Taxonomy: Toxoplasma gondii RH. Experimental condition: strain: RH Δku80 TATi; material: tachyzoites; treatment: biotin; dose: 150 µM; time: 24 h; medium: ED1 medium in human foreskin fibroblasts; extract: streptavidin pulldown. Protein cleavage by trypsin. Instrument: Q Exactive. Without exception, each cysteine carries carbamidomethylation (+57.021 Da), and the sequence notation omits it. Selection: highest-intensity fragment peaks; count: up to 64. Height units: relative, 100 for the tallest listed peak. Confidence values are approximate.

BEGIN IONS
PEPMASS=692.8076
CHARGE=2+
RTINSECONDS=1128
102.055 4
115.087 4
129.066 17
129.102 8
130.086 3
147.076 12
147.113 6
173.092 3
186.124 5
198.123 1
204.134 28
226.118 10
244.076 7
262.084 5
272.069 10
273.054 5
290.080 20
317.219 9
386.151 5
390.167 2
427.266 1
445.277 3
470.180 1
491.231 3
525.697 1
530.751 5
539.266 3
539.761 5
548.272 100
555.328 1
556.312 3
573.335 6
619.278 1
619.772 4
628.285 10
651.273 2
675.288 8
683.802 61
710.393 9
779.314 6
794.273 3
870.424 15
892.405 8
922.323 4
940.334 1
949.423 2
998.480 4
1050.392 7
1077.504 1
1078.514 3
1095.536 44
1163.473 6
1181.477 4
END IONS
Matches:
1. ECPQCHQQIGK - firm, 99%
Modified residues: only the fixed ones
Chemical formula: C55H89N19O19S2
Theoretical neutral mass: 1383.6024 Da
Error: -1.2 ppm
Bond coverage: 10 of 10
Source protein: Uncharacterized protein (BN1205_062040, V4YRN2)
Observed mass: 1383.601 Da
Identified fragments: 147.113 y1, 204.134 y2, 317.219 y3, 445.277 y4, 573.335 y5, 710.393 y6, 870.424 y7, 998.480 y8, 1095.536 y9, 548.272 y9++, 628.285 y10++, 290.080 b2, 940.334 b7, 1181.477 b9, 129.102 y1-H2O, 130.086 y1-NH3, 186.124 y2-H2O, 427.266 y4-H2O, 556.312 y5-NH3, 491.231 y8-NH3++, 1078.514 y9-NH3, 539.761 y9-NH3++, 619.772 y10-NH3++, 272.069 b2-H2O, 794.273 b6-H2O, 922.323 b7-H2O, 1050.392 b8-H2O, 525.697 b8-H2O++, 1163.473 b9-H2O, 102.055 a1, 262.084 a2, 683.802 precursor-H2O++, 198.123 internal-PQ-CO, 226.118 internal-PQ, 386.151 internal-CPQ